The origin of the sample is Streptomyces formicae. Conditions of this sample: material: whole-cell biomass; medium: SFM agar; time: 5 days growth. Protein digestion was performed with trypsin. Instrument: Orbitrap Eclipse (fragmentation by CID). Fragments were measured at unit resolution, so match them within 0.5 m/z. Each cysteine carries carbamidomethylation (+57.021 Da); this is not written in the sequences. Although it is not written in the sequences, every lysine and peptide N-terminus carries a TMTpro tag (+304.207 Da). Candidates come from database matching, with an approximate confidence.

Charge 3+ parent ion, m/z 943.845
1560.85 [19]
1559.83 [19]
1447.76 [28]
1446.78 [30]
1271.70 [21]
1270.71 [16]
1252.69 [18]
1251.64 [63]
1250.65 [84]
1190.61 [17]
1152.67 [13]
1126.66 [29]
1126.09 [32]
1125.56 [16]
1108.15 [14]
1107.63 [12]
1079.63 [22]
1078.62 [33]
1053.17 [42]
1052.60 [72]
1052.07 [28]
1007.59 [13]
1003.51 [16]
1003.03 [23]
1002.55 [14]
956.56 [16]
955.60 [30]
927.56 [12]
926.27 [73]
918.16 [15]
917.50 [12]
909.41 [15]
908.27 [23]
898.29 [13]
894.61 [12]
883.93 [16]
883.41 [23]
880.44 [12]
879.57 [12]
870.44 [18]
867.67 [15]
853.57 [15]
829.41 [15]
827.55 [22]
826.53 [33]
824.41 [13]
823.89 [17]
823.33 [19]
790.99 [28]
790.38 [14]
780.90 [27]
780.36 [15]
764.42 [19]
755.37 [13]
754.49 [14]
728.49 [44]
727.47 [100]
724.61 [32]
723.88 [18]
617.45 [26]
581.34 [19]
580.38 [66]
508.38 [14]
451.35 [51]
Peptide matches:
#1 NVVFDQAGDPVLSDIEVFEK [near certain]
Modifications: only the fixed ones
Calculated monoisotopic mass: 2828.5093 Da
Intensity explained: 55%
Bond coverage: 14 of 19
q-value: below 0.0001
Protein: Dipeptide-binding ABC transporter, periplasmic substrate-binding component (KY5_5211, A0A291QEU3)
Location: 522-541
Organism: Streptomyces formicae
Measured neutral mass: 2828.513 Da
Residues the ladder does not order: N1-V3, G8-D9, P10-V11, D14-I15
Fragment assignments: 451.35 is y1; 580.38 is y2; 581.34 is y2 iso1; 617.45 is b3; 723.88 is b11²⁺; 727.47 is y3; 728.49 is y3 iso1; 764.42 is b4; 780.36 is b12²⁺; 790.38 is y11²⁺; 823.89 is b13²⁺; 826.53 is y4; 827.55 is y4 iso1; 867.67 is y13-H2O²⁺; 879.57 is b5; 955.60 is y5; 956.56 is y5 iso1; 1002.55 is b16²⁺; 1007.59 is b6; 1052.07 is b17²⁺; 1078.62 is b7; 1079.63 is b7 iso1; 1125.56 is b18²⁺; 1250.65 is b9; 1251.64 is b9 iso1; 1270.71 is y8; 1446.78 is b11; 1447.76 is b11 iso1; 1559.83 is b12; 1560.85 is b12 iso1